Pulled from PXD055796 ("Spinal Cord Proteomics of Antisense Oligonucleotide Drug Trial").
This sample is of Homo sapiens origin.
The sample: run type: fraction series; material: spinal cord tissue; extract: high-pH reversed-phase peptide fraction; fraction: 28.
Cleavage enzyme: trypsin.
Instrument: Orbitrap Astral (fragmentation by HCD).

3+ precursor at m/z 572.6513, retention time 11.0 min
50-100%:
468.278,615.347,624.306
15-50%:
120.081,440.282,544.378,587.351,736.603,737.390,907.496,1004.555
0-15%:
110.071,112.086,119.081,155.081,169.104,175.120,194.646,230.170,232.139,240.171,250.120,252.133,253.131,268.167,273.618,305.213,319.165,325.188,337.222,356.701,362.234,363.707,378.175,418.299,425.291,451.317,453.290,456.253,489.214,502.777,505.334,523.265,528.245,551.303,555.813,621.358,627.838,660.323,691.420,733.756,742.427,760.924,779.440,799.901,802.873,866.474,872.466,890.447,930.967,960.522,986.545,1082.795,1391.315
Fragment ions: 175.120 is y(1) | 232.139 is y(2) | 523.265 is y(4) | 624.306 is y(5) | 737.390 is y(6) | 907.496 is y(8) | 1004.555 is y(9) | 502.777 is y(9)(2+) | 551.303 is y(10)(2+) | 468.278 is b(1) | 615.347 is b(2) | 866.474 is b(5) | 378.175 is y(3)-NH3 | 986.545 is y(9)-H2O | 440.282 is a(1) | 587.351 is a(2) | 155.081 is PG internal | 252.133 is PPG internal | 268.167 is PGI internal | 112.086 is immonium R-NH3 | 120.081 is immonium F | 305.213 is whole tag
What it could be:
- (+304.21)-YFPPGILTQYGR | 0.99
Share of listed intensity explained: 62% | Bonds covered: 10 of 11 | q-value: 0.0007 | Organism: Homo sapiens | Neutral mass: 1714.932 Da | Cleavage: one end was not made by the enzyme